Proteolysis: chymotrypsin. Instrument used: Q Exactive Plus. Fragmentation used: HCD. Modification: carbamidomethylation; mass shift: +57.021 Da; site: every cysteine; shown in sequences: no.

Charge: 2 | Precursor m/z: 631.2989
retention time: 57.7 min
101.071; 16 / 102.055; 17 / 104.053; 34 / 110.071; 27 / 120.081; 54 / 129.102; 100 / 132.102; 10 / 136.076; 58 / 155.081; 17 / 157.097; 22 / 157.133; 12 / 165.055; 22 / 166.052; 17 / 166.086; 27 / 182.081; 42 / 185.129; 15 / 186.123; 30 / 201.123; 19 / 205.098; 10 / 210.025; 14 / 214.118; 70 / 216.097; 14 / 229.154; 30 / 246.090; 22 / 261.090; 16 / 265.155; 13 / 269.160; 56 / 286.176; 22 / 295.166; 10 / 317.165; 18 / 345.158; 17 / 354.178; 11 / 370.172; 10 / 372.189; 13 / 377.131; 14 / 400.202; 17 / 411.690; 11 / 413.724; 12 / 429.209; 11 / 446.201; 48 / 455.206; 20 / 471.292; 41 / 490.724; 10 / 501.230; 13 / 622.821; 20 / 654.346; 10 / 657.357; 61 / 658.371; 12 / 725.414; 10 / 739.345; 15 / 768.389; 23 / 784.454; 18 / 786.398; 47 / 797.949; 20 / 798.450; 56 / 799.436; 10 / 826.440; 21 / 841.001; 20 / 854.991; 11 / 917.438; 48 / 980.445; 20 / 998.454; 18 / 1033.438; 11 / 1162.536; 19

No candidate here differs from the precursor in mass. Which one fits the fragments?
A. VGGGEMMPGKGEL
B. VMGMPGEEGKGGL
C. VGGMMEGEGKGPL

VGGMMEGEGKGPL, labeled C. Matches among the b and y ions: 5 for A, 2 for B and 11 for C.

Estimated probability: 99%
Fragment assignments: {"102.055": "immonium E", "104.053": "immonium M", "129.102": "a2", "132.102": "y1", "157.097": "b2", "186.123": "a3", "214.118": "b3", "229.154": "y2", "246.090": "internal GGM", "286.176": "y3", "317.165": "a4", "345.158": "b4", "372.189": "internal GEGK", "377.131": "internal GGMM", "471.292": "y5", "657.357": "y7", "768.389": "y8-H2O", "786.398": "y8", "917.438": "y9", "1033.438": "b11"}